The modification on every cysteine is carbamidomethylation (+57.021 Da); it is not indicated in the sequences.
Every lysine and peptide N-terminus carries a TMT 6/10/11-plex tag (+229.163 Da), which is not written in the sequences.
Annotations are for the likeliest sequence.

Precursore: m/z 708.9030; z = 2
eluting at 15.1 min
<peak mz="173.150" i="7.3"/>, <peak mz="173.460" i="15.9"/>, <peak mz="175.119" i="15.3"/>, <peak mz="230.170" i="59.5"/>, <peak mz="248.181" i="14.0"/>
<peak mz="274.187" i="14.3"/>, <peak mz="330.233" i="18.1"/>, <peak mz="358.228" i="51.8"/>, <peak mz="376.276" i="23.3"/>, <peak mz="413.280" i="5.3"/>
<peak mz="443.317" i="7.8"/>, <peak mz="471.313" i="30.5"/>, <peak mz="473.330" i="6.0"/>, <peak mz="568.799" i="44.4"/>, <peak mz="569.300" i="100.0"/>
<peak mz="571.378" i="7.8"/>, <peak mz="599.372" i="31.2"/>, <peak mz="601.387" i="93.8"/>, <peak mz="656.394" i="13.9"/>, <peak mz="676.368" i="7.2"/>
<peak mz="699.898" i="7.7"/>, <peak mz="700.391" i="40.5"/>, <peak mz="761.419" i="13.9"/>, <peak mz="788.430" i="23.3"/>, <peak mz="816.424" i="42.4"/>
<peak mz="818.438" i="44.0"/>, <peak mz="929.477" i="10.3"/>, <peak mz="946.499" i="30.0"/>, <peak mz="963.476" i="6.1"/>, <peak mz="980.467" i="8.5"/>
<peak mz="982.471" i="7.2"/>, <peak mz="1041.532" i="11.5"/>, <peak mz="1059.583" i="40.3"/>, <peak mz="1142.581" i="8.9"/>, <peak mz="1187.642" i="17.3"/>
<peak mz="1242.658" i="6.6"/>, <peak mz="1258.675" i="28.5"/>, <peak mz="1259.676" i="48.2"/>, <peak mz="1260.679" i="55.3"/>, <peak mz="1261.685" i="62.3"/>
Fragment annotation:
- 376.28: y1 +K
- 601.39: y4 +PGA
- 761.42: y5 +C
- 818.44: y6 +G
- 946.50: y7 +Q
- 1059.58: y8 +L
- 358.23: b1 +Q
- 471.31: b2 +L
- 599.37: b3 +Q
- 656.39: b4 +G
- 816.42: b5 +C
- 1041.53: b8 +PGA
- 929.48: y7-NH3
- 330.23: a1
- 443.32: a2
- 571.38: a3
- 788.43: a5
- 699.90: parent-H2O^2
- 700.39: parent-NH3^2
- 230.17: tag ion
Putative IDs:
1) QLQGCPGAK (confidence 0.99)
PTMs: only the fixed ones | Calculated monoisotopic mass: 1415.7961 Da | Precursor mass error: -3.3 ppm | Explained intensity: 56% | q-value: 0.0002 | Protein match: SPARC-related modular calcium-binding protein 2 (SMOC2, Q9H3U7) | Neutral mass: 1415.791 Da | Order not shown by the fragments: P6-A8

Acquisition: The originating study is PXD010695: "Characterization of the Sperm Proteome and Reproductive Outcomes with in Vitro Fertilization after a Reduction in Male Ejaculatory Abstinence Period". This sample is of Homo sapiens origin. Conditions of this sample: material: sperm from semen; clinical group: normal. Digested with trypsin. Acquired on Orbitrap Fusion with HCD.